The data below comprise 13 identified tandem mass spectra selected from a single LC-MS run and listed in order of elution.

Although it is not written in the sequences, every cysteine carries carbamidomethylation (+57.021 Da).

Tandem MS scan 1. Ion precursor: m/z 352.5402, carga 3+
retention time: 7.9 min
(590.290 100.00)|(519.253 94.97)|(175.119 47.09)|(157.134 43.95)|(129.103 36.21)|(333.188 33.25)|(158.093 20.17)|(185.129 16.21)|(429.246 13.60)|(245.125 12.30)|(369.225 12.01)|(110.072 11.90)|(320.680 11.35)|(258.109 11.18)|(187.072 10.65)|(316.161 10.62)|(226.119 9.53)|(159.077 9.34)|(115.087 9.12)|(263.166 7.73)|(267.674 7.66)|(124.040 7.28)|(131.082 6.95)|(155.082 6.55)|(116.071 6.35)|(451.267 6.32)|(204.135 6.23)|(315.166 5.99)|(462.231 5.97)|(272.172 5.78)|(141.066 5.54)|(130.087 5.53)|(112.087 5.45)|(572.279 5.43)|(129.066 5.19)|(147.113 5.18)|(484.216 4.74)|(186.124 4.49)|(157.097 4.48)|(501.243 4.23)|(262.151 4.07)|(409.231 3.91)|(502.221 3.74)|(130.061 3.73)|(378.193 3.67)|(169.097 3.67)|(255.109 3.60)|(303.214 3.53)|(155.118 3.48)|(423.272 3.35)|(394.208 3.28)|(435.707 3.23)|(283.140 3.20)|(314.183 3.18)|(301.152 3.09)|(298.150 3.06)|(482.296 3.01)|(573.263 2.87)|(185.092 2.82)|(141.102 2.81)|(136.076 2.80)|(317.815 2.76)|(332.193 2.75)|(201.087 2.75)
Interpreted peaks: {"129.103": "y1-18", "130.087": "y1-17", "147.113": "y1", "186.124": "y2-18", "204.135": "y2", "314.183": "b6^2", "315.166": "y3-17", "316.161": "y6^2", "332.193": "y3", "429.246": "y4"}
Ranking:
  KAKPAMPQGK (prob. 0.90)
Modified residues: none | Chemical formula: C46H82N14O12S | Precursor mass error: +2.9 ppm | Bond coverage: 5 of 9 | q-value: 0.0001 | Protein match: ATP-citrate synthase (Acly, Q91V92) | Order taken from the database: K1-P4, A5-M6

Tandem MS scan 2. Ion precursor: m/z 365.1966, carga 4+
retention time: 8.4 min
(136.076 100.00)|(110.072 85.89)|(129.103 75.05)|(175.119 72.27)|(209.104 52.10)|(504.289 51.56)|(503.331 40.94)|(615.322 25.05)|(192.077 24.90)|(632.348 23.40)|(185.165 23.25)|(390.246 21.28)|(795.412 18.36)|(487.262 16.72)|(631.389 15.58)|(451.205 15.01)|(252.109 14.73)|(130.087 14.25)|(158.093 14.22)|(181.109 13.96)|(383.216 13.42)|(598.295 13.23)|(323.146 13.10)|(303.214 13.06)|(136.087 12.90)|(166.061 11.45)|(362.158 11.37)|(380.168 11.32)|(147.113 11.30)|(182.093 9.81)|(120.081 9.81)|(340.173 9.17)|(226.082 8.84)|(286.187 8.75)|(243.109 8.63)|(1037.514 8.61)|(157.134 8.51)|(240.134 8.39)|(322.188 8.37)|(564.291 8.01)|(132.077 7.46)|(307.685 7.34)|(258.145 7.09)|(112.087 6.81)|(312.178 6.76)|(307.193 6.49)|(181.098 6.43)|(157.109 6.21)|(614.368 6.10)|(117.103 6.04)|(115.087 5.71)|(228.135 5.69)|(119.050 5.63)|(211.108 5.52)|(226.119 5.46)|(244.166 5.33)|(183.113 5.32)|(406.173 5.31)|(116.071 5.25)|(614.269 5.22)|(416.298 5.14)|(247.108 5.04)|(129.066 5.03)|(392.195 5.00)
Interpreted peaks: {"110.072": "imm(H)", "112.087": "imm(R-17)", "136.076": "imm(Y)", "157.109": "y1-18", "158.093": "y1-17", "175.119": "y1", "181.109": "int(AH-28)", "185.165": "a2", "209.104": "int(AH)", "243.109": "int(NQ)", "252.109": "int(HN)", "286.187": "y2-17", "303.214": "y2", "322.188": "int(IAH)", "323.146": "int(AHN)", "380.168": "int(HNQ)", "390.246": "y3", "392.195": "y9^3", "406.173": "int(NQY)", "451.205": "int(AHNQ)", "487.262": "y4-17", "504.289": "y4", "615.322": "y5-17", "632.348": "y5", "795.412": "y6", "1037.514": "y8"}
Ranking:
  VIAHNQYQNSKR (prob. 0.99)
Modified residues: none | Chemical formula: C62H100N22O19 | Precursor mass error: +2.6 ppm | Bond coverage: 8 of 11 | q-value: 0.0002 | Order taken from the database: V1-A3, N5-Q6

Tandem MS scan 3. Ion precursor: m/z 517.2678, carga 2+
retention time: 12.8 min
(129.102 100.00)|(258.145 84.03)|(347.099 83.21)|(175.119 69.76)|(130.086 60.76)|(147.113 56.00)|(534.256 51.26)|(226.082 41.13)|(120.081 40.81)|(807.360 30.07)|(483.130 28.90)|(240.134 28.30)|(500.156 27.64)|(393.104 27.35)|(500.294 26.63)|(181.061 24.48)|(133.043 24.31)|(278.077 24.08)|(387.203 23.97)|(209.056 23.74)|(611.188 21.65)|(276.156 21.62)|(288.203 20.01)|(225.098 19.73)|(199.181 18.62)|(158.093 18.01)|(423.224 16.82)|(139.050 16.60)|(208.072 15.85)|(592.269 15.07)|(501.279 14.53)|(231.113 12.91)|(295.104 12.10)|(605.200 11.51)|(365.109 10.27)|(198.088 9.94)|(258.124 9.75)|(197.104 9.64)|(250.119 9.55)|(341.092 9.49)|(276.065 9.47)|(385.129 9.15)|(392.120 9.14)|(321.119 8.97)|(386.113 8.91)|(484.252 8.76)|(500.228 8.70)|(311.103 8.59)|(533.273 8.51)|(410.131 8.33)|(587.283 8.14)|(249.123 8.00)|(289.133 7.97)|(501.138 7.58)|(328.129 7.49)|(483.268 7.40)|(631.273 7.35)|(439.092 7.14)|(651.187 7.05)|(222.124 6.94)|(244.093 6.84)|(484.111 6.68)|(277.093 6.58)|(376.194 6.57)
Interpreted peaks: {"158.093": "y1-17", "175.119": "y1", "199.181": "a2", "376.194": "y3", "592.269": "y5", "807.360": "y7"}
Ranking:
  LLSQSESNR (prob. 0.90)
Modified residues: none | Chemical formula: C41H72N14O17 | Precursor mass error: +1.0 ppm | Bond coverage: 4 of 8 | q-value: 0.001 | Protein match: Centrosomal protein of 128 kDa (Cep128, Q8BI22) | Order taken from the database: S3-Q4, S5-E6, S7-N8

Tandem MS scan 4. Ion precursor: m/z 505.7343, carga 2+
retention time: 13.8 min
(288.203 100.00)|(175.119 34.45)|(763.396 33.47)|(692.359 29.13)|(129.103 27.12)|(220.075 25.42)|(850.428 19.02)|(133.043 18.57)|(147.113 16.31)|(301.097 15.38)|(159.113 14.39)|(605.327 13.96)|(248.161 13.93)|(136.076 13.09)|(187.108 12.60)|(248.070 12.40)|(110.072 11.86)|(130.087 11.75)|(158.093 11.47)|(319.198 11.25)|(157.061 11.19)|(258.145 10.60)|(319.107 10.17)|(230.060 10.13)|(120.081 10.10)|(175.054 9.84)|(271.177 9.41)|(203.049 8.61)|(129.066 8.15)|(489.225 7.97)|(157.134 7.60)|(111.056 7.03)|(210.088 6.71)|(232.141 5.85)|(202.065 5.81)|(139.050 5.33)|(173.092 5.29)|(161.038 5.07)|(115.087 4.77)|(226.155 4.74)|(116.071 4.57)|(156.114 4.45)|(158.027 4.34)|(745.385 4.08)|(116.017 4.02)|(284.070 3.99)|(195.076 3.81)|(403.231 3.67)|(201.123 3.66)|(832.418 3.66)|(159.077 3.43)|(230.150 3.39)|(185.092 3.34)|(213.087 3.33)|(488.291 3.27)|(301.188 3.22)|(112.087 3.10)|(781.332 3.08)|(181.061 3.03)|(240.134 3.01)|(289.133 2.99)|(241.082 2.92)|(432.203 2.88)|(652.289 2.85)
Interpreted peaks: {"112.087": "imm(R-17)", "133.043": "a1", "158.093": "y1-17", "159.077": "int(SA)", "175.119": "y1", "220.075": "a2", "230.060": "b2-18", "248.070": "b2", "271.177": "y2-17", "288.203": "y2", "301.097": "b3-18", "319.107": "b3", "403.231": "y3", "605.327": "y5", "692.359": "y6", "745.385": "y7-18", "763.396": "y7", "832.418": "y8-18", "850.428": "y8"}
Ranking:
  CSASTTDLR (prob. 0.99)
Modified residues: only the fixed ones | Chemical formula: C38H67N13O17S | Precursor mass error: +4.1 ppm | Bond coverage: 7 of 8 | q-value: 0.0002 | Protein match: F-BAR domain only protein 2 (Fcho2, Q3UQN2) | Order taken from the database: none

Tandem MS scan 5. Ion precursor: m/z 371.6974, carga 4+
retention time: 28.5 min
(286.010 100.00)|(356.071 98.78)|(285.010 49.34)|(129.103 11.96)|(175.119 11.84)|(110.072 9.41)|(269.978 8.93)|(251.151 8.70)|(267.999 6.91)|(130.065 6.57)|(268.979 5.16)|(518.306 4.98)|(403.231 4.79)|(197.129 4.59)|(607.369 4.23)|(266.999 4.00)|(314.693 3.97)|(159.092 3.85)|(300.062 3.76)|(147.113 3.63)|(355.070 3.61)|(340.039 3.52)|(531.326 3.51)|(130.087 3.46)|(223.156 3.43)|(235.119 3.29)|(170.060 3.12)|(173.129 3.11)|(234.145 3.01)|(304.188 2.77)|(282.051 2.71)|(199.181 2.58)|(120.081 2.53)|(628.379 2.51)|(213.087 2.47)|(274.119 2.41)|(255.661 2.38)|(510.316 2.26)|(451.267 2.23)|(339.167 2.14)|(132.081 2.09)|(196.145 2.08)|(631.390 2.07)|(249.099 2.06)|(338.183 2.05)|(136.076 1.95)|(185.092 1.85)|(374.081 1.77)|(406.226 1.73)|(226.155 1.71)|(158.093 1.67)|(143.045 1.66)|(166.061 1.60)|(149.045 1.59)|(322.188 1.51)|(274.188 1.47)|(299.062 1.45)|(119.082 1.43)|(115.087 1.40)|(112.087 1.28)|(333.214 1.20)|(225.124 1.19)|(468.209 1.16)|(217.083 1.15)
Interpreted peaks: {"110.072": "imm(H)", "112.087": "imm(R-17)", "158.093": "y1-17", "175.119": "y1", "223.156": "a2", "251.151": "b2", "255.661": "y4^2", "274.188": "y2", "304.188": "y5^2", "510.316": "y4", "607.369": "y5"}
Ranking:
  HLPSTEPDPHVVR (prob. 0.90)
Modified residues: none | Chemical formula: C65H102N20O20 | Precursor mass error: +1.7 ppm | Bond coverage: 5 of 12 | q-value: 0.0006 | Protein match: Heterogeneous nuclear ribonucleoprotein U-like protein 1 (Hnrnpul1, Q8VDM6) | Order taken from the database: H1-L2, P3-D8, H10-V11

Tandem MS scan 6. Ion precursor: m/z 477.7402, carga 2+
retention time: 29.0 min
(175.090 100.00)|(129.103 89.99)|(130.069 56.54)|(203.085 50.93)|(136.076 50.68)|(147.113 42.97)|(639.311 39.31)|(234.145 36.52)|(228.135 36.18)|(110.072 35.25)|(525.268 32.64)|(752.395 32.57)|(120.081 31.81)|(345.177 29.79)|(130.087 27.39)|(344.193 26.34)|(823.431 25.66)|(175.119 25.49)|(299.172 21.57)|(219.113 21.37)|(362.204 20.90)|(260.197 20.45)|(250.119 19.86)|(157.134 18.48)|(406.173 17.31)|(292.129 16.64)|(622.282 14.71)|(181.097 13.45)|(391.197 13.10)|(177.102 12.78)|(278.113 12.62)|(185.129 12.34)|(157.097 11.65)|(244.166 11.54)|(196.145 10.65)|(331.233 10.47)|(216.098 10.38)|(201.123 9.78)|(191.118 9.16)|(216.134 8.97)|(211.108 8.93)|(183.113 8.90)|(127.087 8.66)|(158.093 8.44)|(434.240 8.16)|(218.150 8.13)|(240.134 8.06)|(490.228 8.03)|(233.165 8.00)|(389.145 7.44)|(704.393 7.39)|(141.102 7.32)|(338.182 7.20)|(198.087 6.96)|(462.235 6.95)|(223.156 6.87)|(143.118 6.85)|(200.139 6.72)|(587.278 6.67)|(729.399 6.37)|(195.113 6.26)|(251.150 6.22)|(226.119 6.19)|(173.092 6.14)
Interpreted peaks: {"129.103": "y1-18", "130.087": "y1-17", "136.076": "imm(Y)", "147.113": "y1", "157.134": "int(AL-28)", "175.090": "a2", "185.129": "int(AL)", "198.087": "int(QS-18)", "200.139": "int(LN-28)", "203.085": "b2", "216.098": "int(QS)", "216.134": "y2-18", "228.135": "int(LN)", "234.145": "y2", "250.119": "int(NY-28)", "278.113": "int(NY)", "292.129": "int(YQ)", "299.172": "int(ALN)", "344.193": "y3-18", "345.177": "y3-17", "362.204": "y3", "391.197": "int(LNY)", "406.173": "int(NYQ)", "462.235": "int(ALNY)", "525.268": "y4", "622.282": "y5-17", "639.311": "y5", "752.395": "y6", "823.431": "y7"}
Ranking:
  MALNYQSK (prob. 0.99)
Modified residues: none | Chemical formula: C41H67N11O13S | Precursor mass error: +1.9 ppm | Bond coverage: 7 of 7 | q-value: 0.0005 | Order taken from the database: none

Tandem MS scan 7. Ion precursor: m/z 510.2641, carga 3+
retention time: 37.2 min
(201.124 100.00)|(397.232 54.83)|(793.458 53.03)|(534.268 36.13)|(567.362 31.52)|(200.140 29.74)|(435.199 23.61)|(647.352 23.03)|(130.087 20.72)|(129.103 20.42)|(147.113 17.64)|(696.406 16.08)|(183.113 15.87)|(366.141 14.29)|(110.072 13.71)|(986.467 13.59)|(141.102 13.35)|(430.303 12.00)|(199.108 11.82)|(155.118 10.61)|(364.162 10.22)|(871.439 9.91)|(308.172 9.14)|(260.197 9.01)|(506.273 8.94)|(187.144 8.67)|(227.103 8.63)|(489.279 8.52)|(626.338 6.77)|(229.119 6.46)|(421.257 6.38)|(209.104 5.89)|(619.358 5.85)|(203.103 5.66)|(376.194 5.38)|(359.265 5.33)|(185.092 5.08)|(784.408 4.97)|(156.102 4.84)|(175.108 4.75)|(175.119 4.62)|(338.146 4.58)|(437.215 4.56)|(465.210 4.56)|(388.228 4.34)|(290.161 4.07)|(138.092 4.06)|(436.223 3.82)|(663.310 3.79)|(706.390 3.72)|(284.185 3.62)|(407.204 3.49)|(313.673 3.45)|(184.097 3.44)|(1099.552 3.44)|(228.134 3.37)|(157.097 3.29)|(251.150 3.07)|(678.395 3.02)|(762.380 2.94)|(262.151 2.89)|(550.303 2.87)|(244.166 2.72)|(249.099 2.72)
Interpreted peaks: {"110.072": "imm(H)", "175.119": "y1", "200.140": "a2", "228.134": "b2", "262.151": "y2", "313.673": "y5^2", "376.194": "y3", "436.223": "y8^2", "489.279": "y4", "626.338": "y5", "784.408": "y7", "871.439": "y8", "986.467": "y9", "1099.552": "y10"}
Ranking:
  NITTIDSGTHLNSR (prob. 0.99)
Modified residues: none | Chemical formula: C62H105N21O24 | Precursor mass error: +4.1 ppm | Bond coverage: 10 of 13 | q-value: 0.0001 | Protein match: Periplakin (Ppl, Q9R269) | Order taken from the database: N1-I2, G8-T9

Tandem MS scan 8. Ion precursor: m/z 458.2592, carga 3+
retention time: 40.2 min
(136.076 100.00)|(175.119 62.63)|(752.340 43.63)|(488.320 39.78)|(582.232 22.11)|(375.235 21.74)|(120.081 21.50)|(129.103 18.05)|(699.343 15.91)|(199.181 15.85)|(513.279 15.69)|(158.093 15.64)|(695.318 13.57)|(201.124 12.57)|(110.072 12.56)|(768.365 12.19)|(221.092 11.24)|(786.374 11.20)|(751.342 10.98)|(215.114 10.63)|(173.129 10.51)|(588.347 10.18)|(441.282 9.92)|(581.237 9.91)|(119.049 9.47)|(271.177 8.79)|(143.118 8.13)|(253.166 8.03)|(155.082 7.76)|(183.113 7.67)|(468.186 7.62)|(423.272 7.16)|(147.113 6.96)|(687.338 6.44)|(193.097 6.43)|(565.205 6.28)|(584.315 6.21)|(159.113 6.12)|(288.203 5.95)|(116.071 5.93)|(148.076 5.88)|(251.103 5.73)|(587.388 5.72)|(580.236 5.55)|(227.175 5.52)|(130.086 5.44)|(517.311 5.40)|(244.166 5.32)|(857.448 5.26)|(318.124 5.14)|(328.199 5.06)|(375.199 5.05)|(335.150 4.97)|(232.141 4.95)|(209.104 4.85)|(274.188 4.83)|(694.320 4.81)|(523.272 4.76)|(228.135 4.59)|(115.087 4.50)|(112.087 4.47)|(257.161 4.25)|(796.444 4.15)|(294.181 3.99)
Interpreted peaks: {"112.087": "imm(R-17)", "158.093": "y1-17", "175.119": "y1", "253.166": "b2-17", "257.161": "y2-17", "274.188": "y2", "375.235": "y3", "488.320": "y4", "513.279": "b4", "584.315": "b5", "587.388": "y5", "699.343": "b6", "768.365": "b7-18", "786.374": "b7"}
Ranking:
  IRQDADSVITVR (prob. 0.99)
Modified residues: none | Chemical formula: C57H101N19O20 | Precursor mass error: +6.4 ppm | Bond coverage: 8 of 11 | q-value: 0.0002 | Protein match: Golgi resident protein GCP60 (Acbd3, Q8BMP6) | Order taken from the database: I1-D4

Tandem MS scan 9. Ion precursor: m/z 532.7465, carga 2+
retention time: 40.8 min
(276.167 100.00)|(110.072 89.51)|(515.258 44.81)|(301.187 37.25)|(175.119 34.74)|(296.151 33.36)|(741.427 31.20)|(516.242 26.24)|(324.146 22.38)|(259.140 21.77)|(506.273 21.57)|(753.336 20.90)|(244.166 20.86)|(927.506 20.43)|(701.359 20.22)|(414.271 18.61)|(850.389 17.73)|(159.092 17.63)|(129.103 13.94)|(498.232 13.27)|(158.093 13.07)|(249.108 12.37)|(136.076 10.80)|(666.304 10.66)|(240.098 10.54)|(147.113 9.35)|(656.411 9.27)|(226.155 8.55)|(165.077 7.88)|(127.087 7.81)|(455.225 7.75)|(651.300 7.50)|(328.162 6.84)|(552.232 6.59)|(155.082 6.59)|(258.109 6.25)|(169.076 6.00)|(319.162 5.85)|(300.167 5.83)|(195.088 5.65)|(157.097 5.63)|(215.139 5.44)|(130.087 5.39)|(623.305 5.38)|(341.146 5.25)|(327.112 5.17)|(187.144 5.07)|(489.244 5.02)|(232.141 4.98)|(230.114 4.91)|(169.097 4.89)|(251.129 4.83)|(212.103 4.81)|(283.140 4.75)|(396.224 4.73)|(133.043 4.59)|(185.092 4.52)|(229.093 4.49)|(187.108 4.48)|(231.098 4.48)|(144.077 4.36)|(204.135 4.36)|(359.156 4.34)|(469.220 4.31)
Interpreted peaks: {"133.043": "imm(C(cam))", "158.093": "y1-17", "175.119": "y1", "187.108": "a2", "489.244": "y4-17", "506.273": "y4", "666.304": "y5", "753.336": "y6", "850.389": "y7"}
Ranking:
  VDPSCPFSR (prob. 0.90)
Modified residues: only the fixed ones | Chemical formula: C45H69N13O15S | Precursor mass error: +2.6 ppm | Bond coverage: 5 of 8 | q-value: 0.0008 | Protein match: Protein mono-ADP-ribosyltransferase PARP3 (Parp3, Q3ULW8) | Order taken from the database: V1-D2, P6-S8

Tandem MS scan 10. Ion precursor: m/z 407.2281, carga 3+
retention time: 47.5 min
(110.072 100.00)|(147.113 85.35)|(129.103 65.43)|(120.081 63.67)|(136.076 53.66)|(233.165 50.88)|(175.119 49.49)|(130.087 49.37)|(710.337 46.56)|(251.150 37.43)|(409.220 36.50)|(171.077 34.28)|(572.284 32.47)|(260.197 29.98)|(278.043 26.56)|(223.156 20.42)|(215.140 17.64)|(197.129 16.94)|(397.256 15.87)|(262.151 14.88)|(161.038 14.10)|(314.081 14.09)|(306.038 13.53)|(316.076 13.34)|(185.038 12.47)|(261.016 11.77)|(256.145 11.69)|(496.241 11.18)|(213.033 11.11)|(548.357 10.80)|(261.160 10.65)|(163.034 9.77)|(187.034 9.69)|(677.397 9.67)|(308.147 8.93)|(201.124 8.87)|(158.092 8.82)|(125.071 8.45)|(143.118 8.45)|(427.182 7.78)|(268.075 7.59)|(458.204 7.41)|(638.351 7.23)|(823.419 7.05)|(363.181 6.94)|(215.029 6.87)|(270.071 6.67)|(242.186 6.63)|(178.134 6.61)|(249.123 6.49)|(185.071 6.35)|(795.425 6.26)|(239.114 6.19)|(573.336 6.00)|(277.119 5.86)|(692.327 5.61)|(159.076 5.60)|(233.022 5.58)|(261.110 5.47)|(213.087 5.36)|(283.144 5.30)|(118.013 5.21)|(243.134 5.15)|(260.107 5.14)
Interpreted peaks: {"110.072": "imm(H)", "120.081": "imm(F)", "129.103": "y1-18", "130.087": "y1-17", "147.113": "y1", "249.123": "b2", "397.256": "y3", "692.327": "b6-18", "710.337": "b6", "823.419": "b7"}
Ranking:
  TFSRMSLLHK (prob. 0.85)
  another sequence or form (prob. 0.15)
Modified residues: none | Chemical formula: C54H90N16O14S | Precursor mass error: +6.7 ppm | Bond coverage: 4 of 9 | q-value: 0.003 | Order taken from the database: T1-F2, S3-S6, L8-H9

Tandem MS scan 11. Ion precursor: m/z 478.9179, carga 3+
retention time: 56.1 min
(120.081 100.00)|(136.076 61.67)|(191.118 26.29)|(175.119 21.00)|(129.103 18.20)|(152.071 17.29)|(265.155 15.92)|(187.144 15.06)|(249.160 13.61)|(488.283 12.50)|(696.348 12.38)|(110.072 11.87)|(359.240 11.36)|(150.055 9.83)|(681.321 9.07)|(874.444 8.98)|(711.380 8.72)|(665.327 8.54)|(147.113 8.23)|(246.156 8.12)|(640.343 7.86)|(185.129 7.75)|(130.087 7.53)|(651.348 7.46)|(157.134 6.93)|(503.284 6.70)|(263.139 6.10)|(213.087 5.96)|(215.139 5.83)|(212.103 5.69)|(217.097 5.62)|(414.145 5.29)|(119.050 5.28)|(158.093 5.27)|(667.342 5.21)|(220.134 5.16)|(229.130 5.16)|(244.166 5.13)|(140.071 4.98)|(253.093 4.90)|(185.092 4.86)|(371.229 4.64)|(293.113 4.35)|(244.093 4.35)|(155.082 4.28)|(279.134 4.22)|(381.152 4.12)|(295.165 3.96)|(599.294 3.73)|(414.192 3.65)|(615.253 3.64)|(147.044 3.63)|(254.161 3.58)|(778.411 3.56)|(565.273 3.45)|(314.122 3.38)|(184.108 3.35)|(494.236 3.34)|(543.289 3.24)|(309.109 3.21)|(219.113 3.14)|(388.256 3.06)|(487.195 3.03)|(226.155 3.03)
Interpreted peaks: {"110.072": "imm(H)", "120.081": "imm(F)", "129.103": "y1-18", "130.087": "y1-17", "136.076": "imm(Y)", "147.113": "y1", "187.144": "int(TL-28)", "191.118": "a2", "215.139": "int(TL)", "219.113": "b2", "244.093": "int(DQ)", "253.093": "int(HD)", "371.229": "y3-17", "381.152": "int(HDQ)", "388.256": "y3", "487.195": "int(YAHD)", "494.236": "int(HDQL)", "503.284": "y4", "543.289": "b5-18", "640.343": "y5", "711.380": "y6", "874.444": "y7"}
Ranking:
  AFQTLYAHDQLK (prob. 0.99)
Modified residues: none | Chemical formula: C66H99N17O19 | Precursor mass error: +1.1 ppm | Bond coverage: 7 of 11 | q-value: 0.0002 | Protein match: Type II inositol 1,4,5-trisphosphate 5-phosphatase (Inpp5b, Q8K337) | Order taken from the database: A1-F2, Q3-L5, Q10-L11

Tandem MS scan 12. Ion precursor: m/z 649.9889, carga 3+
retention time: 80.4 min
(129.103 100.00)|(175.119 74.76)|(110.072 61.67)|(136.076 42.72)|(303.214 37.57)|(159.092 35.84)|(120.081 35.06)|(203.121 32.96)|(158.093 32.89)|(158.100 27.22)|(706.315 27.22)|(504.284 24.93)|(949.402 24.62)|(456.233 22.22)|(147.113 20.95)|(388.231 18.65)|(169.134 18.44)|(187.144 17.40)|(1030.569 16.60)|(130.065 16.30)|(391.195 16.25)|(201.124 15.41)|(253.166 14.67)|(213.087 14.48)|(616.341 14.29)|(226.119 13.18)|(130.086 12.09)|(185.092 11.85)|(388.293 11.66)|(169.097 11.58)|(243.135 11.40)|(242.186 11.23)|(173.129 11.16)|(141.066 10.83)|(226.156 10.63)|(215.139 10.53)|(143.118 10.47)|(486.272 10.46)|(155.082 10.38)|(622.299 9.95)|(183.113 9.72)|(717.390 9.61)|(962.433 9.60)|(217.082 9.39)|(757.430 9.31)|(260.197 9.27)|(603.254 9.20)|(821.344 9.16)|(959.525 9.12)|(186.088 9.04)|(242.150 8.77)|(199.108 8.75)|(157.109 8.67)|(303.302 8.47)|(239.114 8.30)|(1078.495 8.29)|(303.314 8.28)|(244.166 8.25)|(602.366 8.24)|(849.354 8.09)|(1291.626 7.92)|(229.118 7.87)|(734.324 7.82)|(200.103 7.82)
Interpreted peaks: {"157.109": "y1-18", "158.093": "a2", "159.092": "imm(W)", "175.119": "y1", "186.088": "b2", "391.195": "y3", "706.315": "y5", "821.344": "y6", "949.402": "y7", "1291.626": "y10"}
Ranking:
  NAQTIETLKQDWESER (prob. 0.90)
Modified residues: none | Chemical formula: C82H130N24O31 | Precursor mass error: +5.9 ppm | Bond coverage: 7 of 15 | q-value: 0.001 | Protein match: Pericentrin (Pcnt, P48725) | Order taken from the database: N1-A2, Q3-E6, T7-K9, W12-E13, S14-E15

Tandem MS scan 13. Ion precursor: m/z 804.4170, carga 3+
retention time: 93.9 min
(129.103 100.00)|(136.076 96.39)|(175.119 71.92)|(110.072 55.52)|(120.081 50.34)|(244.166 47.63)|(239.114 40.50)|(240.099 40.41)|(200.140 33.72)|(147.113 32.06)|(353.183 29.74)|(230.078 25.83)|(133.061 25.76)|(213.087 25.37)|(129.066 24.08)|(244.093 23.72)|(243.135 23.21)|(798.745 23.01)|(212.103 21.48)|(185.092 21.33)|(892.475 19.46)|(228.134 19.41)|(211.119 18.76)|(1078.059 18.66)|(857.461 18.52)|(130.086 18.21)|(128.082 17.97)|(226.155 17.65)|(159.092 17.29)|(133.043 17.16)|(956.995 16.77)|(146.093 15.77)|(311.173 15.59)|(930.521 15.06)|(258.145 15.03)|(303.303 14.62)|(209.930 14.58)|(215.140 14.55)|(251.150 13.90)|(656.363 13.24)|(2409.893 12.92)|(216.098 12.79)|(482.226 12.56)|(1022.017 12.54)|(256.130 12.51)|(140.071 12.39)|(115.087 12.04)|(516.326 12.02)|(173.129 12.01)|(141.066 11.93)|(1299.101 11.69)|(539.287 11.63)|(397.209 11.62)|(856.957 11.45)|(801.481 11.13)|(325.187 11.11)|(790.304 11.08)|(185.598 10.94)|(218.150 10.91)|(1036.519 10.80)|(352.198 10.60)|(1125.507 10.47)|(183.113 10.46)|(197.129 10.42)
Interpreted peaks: {"175.119": "y1", "239.114": "b2-18", "240.099": "b2-17", "352.198": "b3-18", "353.183": "b3-17", "482.226": "b4-17", "516.326": "y5", "798.745": "precursor-17^3", "856.957": "y16^2", "857.461": "y16^2 M+1", "892.475": "y17^2", "956.995": "y18^2", "1078.059": "y20^2"}
Ranking:
  QQLEEALNAAREEEGNLAAAKR (prob. 0.90)
Modified residues: none | Chemical formula: C99H167N33O37 | Precursor mass error: +3.8 ppm | Bond coverage: 6 of 21 | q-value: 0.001 | Protein match: Cingulin (Cgn, A0A5F8MPT6) | Order taken from the database: L3-E4, L7-L17, A18-K21

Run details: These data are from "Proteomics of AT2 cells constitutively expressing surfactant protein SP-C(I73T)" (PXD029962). The origin of the sample is Mus musculus. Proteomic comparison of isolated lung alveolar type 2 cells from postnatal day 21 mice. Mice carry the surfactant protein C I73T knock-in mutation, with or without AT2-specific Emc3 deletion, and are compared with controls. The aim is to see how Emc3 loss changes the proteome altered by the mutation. AT2 cells isolated, proteins extracted by MPLEx, reduced, alkylated, trypsin digested, C18 desalted; nanoLC (70 cm C18) on Q Exactive HF-X, data-dependent HCD, label-free. Sample conditions: strain: C57BL/6J; material: isolated lung alveolar type 2 cells; genotype: Sftpc I73T knock-in (I73T/CreERT). Cleavage enzyme: trypsin. Spectra were acquired by HCD fragmentation.